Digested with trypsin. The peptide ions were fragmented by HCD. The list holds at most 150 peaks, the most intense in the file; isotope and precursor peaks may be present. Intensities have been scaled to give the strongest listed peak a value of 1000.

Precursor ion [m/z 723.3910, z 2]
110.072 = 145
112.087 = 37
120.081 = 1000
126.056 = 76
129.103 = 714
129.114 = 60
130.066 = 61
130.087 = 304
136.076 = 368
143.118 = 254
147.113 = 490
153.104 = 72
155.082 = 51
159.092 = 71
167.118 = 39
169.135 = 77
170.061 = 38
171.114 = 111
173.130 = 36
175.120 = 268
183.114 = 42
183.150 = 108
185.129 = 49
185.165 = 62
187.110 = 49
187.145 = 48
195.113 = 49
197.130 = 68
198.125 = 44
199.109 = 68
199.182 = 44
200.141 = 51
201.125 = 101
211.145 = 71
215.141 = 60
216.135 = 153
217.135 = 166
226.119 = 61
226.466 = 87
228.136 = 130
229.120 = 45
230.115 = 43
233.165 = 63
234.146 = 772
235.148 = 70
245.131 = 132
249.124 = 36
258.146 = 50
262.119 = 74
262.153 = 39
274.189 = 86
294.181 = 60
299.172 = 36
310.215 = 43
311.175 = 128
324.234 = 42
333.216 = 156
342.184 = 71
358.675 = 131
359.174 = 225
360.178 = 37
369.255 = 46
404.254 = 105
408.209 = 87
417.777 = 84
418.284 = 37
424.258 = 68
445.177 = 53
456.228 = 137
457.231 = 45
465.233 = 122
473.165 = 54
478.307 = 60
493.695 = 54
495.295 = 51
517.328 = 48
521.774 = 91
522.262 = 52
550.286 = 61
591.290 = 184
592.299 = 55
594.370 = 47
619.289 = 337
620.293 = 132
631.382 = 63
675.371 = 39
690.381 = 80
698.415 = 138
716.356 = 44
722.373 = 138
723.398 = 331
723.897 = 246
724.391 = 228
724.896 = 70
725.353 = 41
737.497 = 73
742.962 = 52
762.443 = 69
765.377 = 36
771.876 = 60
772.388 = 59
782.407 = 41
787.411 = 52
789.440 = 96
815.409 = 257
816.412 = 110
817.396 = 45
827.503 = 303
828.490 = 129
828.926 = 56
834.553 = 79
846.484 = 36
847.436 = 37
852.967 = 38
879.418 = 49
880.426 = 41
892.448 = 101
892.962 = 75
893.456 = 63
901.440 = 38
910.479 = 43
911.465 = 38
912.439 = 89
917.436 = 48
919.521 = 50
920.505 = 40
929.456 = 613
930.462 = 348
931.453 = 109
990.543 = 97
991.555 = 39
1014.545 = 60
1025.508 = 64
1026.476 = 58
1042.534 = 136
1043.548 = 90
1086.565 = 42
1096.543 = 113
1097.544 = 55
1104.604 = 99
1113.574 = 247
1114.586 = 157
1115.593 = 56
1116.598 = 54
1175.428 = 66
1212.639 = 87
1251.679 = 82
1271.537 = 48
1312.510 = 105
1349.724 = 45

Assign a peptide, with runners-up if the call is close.
PPFNYPVNLAVSK (99%)

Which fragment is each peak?
120.081: imm(F)
129.103: y1-H2O
130.087: y1-NH3
136.076: imm(Y)
143.118: internal AV-CO
147.113: y1
167.118: a2
169.135: internal PV-CO
171.114: internal AV
185.129: internal LA
187.110: internal VS
195.113: b2
197.130: internal PV
200.141: internal NL-CO
216.135: y2-H2O
217.135: internal PF-CO
228.136: internal NL
234.146: y2
235.148: y2 iso1
245.131: internal PF
258.146: internal AVS
262.119: internal FN
299.172: internal NLA
311.175: internal PVN
333.216: y3
342.184: b3
359.174: internal PFN
360.178: internal PFN iso1
404.254: y4
424.258: internal PVNL
456.228: b4
457.231: b4 iso1
495.295: internal PVNLA
517.328: y5
591.290: a5
592.299: a5 iso1
619.289: b5
620.293: b5 iso1
631.382: y6
716.356: b6
723.398: precursor++
723.897: precursor++ iso1
787.411: a7
815.409: b7
816.412: b7 iso1
827.503: y8
912.439: b8-NH3
929.456: b8
930.462: b8 iso1
1014.545: a9
1025.508: b9-NH3
1042.534: b9
1096.543: b10-NH3
1097.544: b10-NH3 iso1
1104.604: y10
1113.574: b10
1114.586: b10 iso1
1115.593: b10 iso2
1116.598: b10 iso3
1212.639: b11
1251.679: y11